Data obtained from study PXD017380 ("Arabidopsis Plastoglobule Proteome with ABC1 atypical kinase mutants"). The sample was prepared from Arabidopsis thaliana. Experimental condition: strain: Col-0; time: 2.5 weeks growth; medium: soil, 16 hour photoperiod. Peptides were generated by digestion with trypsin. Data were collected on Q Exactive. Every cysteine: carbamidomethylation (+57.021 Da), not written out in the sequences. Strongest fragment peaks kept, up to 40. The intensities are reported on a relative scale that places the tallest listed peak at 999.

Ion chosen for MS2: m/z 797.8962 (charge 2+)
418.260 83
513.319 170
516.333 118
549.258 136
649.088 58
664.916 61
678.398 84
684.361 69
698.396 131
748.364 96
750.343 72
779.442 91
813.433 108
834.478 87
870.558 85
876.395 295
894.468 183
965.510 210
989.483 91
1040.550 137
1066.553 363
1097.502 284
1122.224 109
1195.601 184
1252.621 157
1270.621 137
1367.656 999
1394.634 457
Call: [Acetyl]-ANPTENLDANPQIR
Match confidence: 90%
Modifications: acetylation on the N-terminus; Chemical formula: C66H107N21O25; Calculated monoisotopic mass: 1593.7747 Da; Intensity explained: 18%; Observed mass: 1593.778 Da; Residues whose order the peaks leave open: A1-N2, T4-E5, N6-L7, A9-N10, P11-R14
Matched peaks: 513.32 y4; 698.40 y6; 813.43 y7; 1040.55 y9; 1270.62 y11; 684.36 y12^2; 1252.62 y11-18
Another precursor seems to contribute: VEDGETADTFIVSGR/2 at m/z 798.38, with 678.40 y6; 779.44 y7; 894.47 y8; 965.51 y9; 1066.55 y10; 1195.60 y11; 1367.66 y13